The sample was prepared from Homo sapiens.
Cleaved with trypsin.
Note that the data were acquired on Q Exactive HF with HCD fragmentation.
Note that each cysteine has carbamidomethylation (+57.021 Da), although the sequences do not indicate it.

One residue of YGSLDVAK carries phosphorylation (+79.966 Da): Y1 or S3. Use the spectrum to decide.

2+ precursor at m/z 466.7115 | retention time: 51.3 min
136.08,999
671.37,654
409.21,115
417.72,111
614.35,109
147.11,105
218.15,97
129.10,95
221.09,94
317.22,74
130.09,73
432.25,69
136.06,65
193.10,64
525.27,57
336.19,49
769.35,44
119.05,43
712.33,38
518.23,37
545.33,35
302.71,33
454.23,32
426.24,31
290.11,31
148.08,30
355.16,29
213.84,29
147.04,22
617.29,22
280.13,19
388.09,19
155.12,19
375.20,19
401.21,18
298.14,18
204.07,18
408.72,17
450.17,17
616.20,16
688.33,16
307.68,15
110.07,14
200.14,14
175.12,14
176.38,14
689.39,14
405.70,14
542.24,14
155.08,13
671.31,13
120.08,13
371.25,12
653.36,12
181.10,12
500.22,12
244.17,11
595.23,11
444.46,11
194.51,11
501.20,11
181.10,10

The assignment to S3 agrees with b2 at 221.09, y6 at 712.33 and y7 at 769.35, while the assignment to Y1 does not. The modification is assigned to S3: YGS(+79.97)LDVAK.

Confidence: high, 99%
Peaks accounted for:
129.10 y1-H2O
130.09 y1-NH3
136.08 Imm-Y
147.11 y1
193.10 a2
200.14 y2-H2O
218.15 y2
221.09 b2
290.11 b3-H3PO4
307.68 y6-H3PO4^2
317.22 y3
336.19 y7-H3PO4^2
388.09 b3
417.72 prec-H3PO4^2
432.25 y4
518.23 b5-H3PO4
545.33 y5
614.35 y6-H3PO4
616.20 b5
617.29 b6-H3PO4
671.37 y7-H3PO4
688.33 b7-H3PO4
712.33 y6
769.35 y7